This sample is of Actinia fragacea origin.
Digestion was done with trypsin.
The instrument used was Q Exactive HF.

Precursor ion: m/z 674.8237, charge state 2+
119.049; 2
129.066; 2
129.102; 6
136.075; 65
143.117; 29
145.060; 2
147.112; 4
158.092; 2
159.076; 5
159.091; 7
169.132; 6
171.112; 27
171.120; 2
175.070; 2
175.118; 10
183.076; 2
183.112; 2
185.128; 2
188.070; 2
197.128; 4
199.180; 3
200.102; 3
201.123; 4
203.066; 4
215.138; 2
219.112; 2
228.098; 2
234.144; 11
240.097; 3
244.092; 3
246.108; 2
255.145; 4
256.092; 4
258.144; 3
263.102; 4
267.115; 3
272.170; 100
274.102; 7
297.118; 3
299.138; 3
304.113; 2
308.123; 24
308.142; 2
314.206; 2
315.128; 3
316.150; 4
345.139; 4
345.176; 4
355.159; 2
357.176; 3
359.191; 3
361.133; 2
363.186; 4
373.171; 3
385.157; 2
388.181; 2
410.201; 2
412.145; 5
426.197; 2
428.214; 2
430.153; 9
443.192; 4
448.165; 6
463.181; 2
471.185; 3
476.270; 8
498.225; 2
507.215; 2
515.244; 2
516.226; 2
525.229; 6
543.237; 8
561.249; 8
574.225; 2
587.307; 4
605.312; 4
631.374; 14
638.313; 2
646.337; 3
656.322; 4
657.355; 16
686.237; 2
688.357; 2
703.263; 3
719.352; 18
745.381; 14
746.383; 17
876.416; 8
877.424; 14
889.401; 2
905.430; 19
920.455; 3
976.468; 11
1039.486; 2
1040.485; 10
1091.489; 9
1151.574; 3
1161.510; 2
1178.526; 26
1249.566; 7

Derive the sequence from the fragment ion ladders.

The precursor at m/z 674.8237 with charge 2+ has a neutral mass of 1347.633 Da.

y series, C-terminal residue first, counted from water plus a proton (19.018):
y1 147.112: +128.094 = K
y2 234.144: +87.032 = S
y3 363.186: +129.042 = E
y4 476.270: +113.084 = L/I
y5 605.312: +129.042 = E
y6 719.352: +114.040 = N
y7 905.430: +186.078 = W
y8 976.468: +71.038 = A
y9 1091.489: +115.021 = D
y10 1178.526: +87.037 = S
y11 1249.566: +71.040 = A
How far from the last y ion to MH+? 99.07 = V

b series, N-terminal end first, starting from the mass of a proton (1.007):
b2 171.112: +170.105 = a gap consistent with A + V, or G + L/I
b3 258.144: +87.032 = S
b4 373.171: +115.027 = D

The spectrum is assigned to VASDAWNELESK, calculated mass 1347.631 Da. The ladders do not distinguish L from I.

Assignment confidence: confident, 99%
Annotated peaks: y1+ = 147.112; y2+ = 234.144; y3+ = 363.186; y4+ = 476.270; y5+ = 605.312; y6+ = 719.352; y7+ = 905.430; y8+ = 976.468; y9+ = 1091.489; y10+ = 1178.526; y11+ = 1249.566; b2+ = 171.112; b3+ = 258.144; b4+ = 373.171; y1-H2O+ = 129.102; y3-H2O+ = 345.176; y5-H2O+ = 587.307; y10-NH3+ = 1161.510; b4-H2O+ = 355.159; b5-H2O+ = 426.197; a2+ = 143.117; int(ASD-H2O) = 256.092; int(ASD) = 274.102; int(ASDA) = 345.139; int(NEL) = 357.176; W immonium = 159.091